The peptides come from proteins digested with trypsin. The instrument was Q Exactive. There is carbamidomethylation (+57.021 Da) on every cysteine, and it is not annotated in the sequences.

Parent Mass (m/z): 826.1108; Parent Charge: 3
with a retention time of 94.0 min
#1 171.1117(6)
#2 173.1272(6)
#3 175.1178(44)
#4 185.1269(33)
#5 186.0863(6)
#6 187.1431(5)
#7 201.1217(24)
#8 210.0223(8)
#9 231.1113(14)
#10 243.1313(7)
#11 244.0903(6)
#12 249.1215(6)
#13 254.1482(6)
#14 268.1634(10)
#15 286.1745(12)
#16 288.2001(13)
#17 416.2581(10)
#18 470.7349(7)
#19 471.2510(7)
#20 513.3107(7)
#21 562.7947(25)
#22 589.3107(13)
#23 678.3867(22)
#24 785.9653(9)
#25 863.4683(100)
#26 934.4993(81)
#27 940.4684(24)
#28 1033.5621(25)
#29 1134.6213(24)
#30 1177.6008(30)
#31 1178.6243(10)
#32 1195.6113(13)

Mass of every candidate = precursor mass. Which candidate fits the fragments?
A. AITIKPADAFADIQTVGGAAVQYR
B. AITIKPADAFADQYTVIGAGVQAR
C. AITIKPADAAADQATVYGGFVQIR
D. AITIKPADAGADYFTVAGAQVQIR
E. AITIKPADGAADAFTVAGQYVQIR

The answer is E, AITIKPADGAADAFTVAGQYVQIR. Matching b and y ions: 3 for A, 4 for B, 5 for C, 6 for D and 12 for E.

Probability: 99%
Fragment assignments: 863.4683 is y7, 934.4993 is y8, 175.1178 is y1, 185.1269 is b2, 1177.6008 is b13-18, 1033.5621 is y9, 562.7947 is b12^2, 1134.6213 is y10, 201.1217 is TV internal, 678.3867 is y5, 231.1113 is FT-18 internal, 589.3107 is b13-18^2, 1195.6113 is b13, 288.2001 is y2, 286.1745 is b3, 268.1634 is b3-18, 416.2581 is y3, 171.1117 is VA internal, 249.1215 is FT internal, 173.1272 is TV-28 internal, 244.0903 is ADG internal, 186.0863 is GQ internal